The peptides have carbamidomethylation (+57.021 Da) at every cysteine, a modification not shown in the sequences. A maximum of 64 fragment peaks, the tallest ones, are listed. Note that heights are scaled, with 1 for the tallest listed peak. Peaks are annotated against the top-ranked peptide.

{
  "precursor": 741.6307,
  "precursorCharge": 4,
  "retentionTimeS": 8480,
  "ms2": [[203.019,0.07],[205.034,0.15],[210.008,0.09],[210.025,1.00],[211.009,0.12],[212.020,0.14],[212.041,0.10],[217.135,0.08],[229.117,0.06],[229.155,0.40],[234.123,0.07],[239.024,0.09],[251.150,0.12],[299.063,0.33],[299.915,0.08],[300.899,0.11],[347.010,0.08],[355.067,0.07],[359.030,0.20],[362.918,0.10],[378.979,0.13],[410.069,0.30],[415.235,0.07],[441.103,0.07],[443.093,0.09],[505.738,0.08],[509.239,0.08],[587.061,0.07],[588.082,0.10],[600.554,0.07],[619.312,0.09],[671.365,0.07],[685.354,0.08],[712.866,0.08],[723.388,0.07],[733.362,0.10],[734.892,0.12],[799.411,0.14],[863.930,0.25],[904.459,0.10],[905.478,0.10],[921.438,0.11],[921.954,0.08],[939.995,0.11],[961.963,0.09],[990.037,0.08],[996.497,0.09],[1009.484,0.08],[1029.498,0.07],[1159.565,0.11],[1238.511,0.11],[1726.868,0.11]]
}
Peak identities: y2 +PI (229.16); y3 +W (415.24); y10²⁺ (619.31); b8 (1159.57); b10²⁺ +PL (685.35); b11²⁺ +V (734.89); b12²⁺ +E (799.41); b13 +E (1726.87); b13²⁺ (863.93); b16²⁺ +PPA (996.50)
Rank 1: MREWKLWEPLVEEPPADQWKWPI (0.90)
Mods: none | Precursor error: +3.3 ppm | Bonds covered: 8 of 22 | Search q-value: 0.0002 | Source protein: NADH dehydrogenase [ubiquinone] 1 alpha subcomplex subunit 5 (NDUFA5, Q16718) | Location: 94-116 | Protein's organism: Homo sapiens | Precursor neutral mass: 2962.494 Da

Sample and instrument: Organisms in this study: Homo sapiens and Mus musculus. The digestion used trypsin. Which instrument? Q Exactive.